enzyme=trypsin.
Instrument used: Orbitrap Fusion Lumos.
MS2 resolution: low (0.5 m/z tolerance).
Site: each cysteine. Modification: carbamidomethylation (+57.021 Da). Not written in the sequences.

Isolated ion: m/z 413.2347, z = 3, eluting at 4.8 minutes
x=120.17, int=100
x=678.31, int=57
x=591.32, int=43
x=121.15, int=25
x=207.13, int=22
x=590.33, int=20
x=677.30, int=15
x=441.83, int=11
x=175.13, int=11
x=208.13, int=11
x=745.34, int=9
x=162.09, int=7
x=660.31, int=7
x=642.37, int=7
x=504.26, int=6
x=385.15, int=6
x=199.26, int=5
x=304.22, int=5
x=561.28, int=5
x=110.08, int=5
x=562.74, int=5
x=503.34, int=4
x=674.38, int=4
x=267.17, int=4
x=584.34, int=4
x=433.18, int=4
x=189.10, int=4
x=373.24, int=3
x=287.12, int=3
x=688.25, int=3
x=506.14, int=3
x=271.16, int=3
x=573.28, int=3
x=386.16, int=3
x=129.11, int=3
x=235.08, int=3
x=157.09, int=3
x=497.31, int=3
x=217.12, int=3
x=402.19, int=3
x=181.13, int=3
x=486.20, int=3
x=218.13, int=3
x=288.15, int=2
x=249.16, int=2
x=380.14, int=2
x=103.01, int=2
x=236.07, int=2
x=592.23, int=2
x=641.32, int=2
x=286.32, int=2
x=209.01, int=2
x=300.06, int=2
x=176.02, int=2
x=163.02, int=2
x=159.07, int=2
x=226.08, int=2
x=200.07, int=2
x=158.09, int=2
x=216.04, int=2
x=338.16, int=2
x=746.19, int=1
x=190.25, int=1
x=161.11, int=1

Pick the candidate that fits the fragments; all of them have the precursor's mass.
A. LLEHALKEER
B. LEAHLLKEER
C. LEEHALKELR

A (LLEHALKEER).

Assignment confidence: 0.99
Marked peaks: immonium H = 110.08, y1-H2O = 157.09, y1 = 175.13, a2 = 199.26, y2-NH3 = 287.12, y2 = 304.22, y6(2+) = 373.24, y3 = 433.18, y7(2+) = 441.83, y4 = 561.28, y5 = 674.38, b6 = 677.30, y6 = 745.34, y6 iso1 = 746.19